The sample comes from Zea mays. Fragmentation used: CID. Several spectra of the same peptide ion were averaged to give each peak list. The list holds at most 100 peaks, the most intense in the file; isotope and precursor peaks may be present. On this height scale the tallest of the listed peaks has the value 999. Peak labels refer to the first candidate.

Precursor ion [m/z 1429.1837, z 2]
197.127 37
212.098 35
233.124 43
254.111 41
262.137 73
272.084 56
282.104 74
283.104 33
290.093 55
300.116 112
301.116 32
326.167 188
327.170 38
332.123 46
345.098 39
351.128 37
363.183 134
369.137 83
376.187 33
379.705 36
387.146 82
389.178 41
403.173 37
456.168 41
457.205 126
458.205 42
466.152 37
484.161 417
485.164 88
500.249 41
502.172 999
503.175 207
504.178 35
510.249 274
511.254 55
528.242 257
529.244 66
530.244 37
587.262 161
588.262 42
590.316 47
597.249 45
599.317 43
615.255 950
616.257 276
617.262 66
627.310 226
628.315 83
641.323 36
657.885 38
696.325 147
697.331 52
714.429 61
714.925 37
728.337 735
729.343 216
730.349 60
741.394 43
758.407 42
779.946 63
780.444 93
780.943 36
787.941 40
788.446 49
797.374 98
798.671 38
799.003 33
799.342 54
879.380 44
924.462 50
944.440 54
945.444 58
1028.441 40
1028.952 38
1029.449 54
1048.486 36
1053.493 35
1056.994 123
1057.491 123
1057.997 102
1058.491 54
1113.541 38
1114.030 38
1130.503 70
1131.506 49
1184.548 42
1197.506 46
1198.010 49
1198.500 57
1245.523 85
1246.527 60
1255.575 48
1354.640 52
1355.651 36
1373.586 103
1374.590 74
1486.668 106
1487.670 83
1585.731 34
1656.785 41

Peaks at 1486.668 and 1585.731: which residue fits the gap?
They sit 99.063 apart, and that matches valine (V) (residue mass 99.068).

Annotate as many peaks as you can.
- y2, 262.14
- y3, 363.18
- y4, 510.25
- y5, 696.33
- y6, 797.37
- y7, 944.44
- y9, 1130.50
- y10, 1245.52
- y11, 1373.59
- y12, 1486.67
- y13, 1585.73
- y14, 1656.79
- y18^2+, 1056.99
- y19^2+, 1113.54
- b2-H2O, 212.10
- b3-NH3, 300.12
- b4-NH3, 387.15
- b5-NH3, 502.17
- b6-NH3, 615.26
- b7-NH3, 728.34
- b9-NH3, 924.46
- b10-NH3, 1053.49
- b12-NH3, 1255.58
- b13-NH3, 1354.64
- int(PV), 197.13
- int(SSD-H2O), 272.08
- int(SSD), 290.09
- int(QDG), 301.12
- int(PVE), 326.17
- int(EMA), 332.12
- int(SSDL), 403.17
- int(PVEM), 457.21
- int(PVEMA), 528.24
- int(PVEMAV), 627.31
- int(PVE) M+1, 327.17
- int(PVEM) M+1, 458.21
- b5-NH3 M+1, 503.18
- b5-NH3 M+2, 504.18
- y4 M+1, 511.25
- int(PVEMA) M+1, 529.24
- int(PVEMA) M+2, 530.24
- b6-NH3 M+1, 616.26
- b6-NH3 M+2, 617.26
- int(PVEMAV) M+1, 628.32
- y5 M+1, 697.33
- b7-NH3 M+1, 729.34
- b7-NH3 M+2, 730.35
- y7 M+1, 945.44
- y18^2+ M+1, 1057.49
- y18^2+ M+2, 1058.00
- y18^2+ M+3, 1058.49
- y19^2+ M+1, 1114.03
- y9 M+1, 1131.51
- y10 M+1, 1246.53
- b13-NH3 M+1, 1355.65
- y11 M+1, 1374.59
- y12 M+1, 1487.67

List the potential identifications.
QTSSDLLPVEMAVLQDGEFTWFTDK
Posterior probability: 99%
Other contenders: -

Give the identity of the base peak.
The ion at m/z 502.172 is b5-NH3, corresponding to the first 5 residues (QTSSD), charge 1+ after loss of ammonia.

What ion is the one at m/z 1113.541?
m/z 1113.541 is due to y19^2+, that is, the last 19 residues (LPVEMAVLQDGEFTWFTDK), charge 2+.

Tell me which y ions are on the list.
y2, y3, y4, y5, y6, y7, y9, y10, y11, y12, y13, y14, y18 and y19.